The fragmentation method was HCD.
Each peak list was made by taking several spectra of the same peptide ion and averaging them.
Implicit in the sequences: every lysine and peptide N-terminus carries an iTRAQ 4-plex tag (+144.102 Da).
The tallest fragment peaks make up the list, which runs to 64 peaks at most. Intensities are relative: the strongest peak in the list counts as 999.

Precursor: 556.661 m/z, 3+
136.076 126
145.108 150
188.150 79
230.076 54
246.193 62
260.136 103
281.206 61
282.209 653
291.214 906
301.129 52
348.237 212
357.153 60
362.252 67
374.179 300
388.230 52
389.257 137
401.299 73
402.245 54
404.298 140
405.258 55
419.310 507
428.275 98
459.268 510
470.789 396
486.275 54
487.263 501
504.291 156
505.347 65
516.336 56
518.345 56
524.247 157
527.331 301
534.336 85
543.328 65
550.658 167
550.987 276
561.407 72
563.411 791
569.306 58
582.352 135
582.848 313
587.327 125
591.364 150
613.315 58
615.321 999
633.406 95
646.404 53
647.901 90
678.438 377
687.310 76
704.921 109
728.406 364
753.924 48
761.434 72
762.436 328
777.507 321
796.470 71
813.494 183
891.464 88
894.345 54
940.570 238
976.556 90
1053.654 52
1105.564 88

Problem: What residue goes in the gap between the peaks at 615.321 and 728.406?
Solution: Spacing 113.085 -> leucine or isoleucine (L/I), residue mass 113.084.

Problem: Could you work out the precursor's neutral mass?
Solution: Subtract 1.00728 from the m/z and multiply the result by 3: 1666.961 Da.

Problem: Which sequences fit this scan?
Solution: DNIQLYVDKK (prob. 0.99)

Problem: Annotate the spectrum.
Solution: y1 291.214 | y2 563.411 | y2 2+ 282.209 | y3 678.438 | y4 777.507 | y4 2+ 389.257 | y5 940.570 | y5 2+ 470.789 | y6 1053.654 | y6 2+ 527.331 | y7 2+ 591.364 | y8 2+ 647.901 | y9 2+ 704.921 | b1 260.136 | b2 374.179 | b3 487.263 | b4 615.321 | b5 728.406 | b6 891.464 | b8 1105.564 | y7-H2O 2+ 582.352 | y7-NH3 2+ 582.848 | b2-NH3 357.153 | a3 459.268 | a4 587.327 | p-H2O 3+ 550.658 | p-NH3 3+ 550.987 | internal-DK 388.230 | Imm-Y 136.076 | tag ion 145.108

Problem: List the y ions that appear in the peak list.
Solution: y1, y2, y3, y4, y5, y6, y7, y8 and y9.